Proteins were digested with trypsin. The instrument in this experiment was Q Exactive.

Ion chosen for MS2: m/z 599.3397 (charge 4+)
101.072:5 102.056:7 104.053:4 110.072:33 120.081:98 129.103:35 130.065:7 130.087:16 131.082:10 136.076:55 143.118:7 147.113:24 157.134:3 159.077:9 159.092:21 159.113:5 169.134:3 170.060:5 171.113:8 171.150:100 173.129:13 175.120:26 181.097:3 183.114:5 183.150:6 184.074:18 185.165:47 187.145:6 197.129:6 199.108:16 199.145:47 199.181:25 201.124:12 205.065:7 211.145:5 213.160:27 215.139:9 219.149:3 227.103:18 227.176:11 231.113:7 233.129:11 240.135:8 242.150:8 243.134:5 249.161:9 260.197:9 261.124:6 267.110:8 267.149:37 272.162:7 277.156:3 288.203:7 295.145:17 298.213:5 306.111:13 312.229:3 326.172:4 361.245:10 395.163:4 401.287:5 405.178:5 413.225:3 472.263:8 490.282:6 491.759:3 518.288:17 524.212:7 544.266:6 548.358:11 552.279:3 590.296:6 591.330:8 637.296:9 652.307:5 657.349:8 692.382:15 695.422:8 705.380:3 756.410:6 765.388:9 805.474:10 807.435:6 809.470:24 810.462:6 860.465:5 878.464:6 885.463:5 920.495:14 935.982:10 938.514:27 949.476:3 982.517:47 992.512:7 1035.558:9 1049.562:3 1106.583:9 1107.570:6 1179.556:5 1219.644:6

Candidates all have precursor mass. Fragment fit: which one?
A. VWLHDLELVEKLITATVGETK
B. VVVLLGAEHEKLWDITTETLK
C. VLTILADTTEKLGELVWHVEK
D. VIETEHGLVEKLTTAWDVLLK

B; VVVLLGAEHEKLWDITTETLK. b and y ions matched to peaks: 4 for A, 15 for B, 2 for C and 5 for D.

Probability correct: 99%
Peak labels:
Imm-E	102.056
Imm-H	110.072
y1-H2O	129.103
y1-NH3	130.087
y1	147.113
Imm-W	159.092
a2	171.150
b2	199.145
internal-LGA	242.150
y2	260.197
b3	298.213
internal-VVL	312.229
y3	361.245
y4	490.282
y5	591.330
y6	692.382
y7	805.474
y13^2+	807.435
y8	920.495
y16^2+	935.982
y17^2+	992.512
y9	1106.583
y10	1219.644